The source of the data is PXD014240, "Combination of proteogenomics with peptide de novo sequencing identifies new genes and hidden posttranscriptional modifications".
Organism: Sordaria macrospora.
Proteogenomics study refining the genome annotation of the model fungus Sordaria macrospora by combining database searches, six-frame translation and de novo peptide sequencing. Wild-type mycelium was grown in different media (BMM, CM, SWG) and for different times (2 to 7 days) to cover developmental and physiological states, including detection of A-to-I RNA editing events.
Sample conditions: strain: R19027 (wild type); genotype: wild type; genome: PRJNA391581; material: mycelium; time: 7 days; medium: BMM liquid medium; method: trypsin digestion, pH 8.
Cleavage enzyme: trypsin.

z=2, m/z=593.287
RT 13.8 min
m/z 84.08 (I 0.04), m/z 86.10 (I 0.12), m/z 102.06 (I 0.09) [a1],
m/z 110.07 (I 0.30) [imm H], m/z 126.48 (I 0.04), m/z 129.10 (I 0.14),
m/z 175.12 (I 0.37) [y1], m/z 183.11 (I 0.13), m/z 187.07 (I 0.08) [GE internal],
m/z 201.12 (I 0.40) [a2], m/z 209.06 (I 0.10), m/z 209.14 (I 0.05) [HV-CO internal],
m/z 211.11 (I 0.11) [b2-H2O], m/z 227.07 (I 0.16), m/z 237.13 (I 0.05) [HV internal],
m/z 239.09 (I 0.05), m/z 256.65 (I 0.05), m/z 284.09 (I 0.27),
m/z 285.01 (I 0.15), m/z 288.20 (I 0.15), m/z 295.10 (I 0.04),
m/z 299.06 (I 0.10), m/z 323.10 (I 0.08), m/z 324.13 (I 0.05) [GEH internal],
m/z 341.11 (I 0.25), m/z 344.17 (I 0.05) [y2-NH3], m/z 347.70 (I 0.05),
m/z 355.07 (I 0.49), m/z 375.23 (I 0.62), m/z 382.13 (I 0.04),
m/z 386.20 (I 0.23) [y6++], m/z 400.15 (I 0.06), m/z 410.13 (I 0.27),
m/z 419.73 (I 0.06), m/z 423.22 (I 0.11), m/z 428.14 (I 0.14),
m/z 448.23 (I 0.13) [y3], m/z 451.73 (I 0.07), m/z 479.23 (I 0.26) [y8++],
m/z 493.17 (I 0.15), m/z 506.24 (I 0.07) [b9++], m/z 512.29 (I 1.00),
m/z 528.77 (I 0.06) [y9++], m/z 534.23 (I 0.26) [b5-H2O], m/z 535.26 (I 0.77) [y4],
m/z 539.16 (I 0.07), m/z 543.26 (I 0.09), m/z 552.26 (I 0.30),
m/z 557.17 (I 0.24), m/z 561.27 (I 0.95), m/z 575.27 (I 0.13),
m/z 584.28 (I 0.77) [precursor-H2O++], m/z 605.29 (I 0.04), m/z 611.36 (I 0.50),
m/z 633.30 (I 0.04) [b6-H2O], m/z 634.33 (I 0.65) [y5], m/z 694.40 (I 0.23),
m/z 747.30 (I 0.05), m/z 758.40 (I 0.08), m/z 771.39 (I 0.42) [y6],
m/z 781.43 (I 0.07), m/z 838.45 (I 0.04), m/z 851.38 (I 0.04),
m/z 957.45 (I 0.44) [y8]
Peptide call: EVGEHVSSWR - 99%
PTMs: none | Share of listed intensity explained: 42% | Bonds covered: 7 of 9 | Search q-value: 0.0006 | Order not shown by the fragments: G3-E4, S8-W9